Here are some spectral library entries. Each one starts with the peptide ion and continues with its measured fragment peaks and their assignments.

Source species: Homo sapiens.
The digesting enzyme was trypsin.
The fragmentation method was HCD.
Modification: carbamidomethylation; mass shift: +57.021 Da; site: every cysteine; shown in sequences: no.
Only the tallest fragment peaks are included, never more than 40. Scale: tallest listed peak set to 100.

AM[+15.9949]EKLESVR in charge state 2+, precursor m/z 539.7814
101.071|29
102.055|14 immonium E
110.071|22
112.087|7 immonium R-NH3
115.050|12
127.086|13
129.102|60
136.075|20
138.055|55
147.113|13
155.081|29 b2-CH4SO
158.092|6 y1-NH3
169.097|7
175.119|46 y1
181.097|7
202.053|13
219.079|18 b2
226.155|6
240.133|28
244.164|48
258.144|16
297.155|88
301.058|6
348.120|7 b3
354.213|7
355.196|15
361.218|20 y3
372.222|7
420.222|7
472.258|18
473.242|14
490.261|37 y4
504.260|22 y8^2+
507.781|100 parent-CH4SO^2+
521.273|7
530.768|7
603.346|49 y5
681.299|6
731.441|35 y6
860.481|45 y7
ID confidence: 99%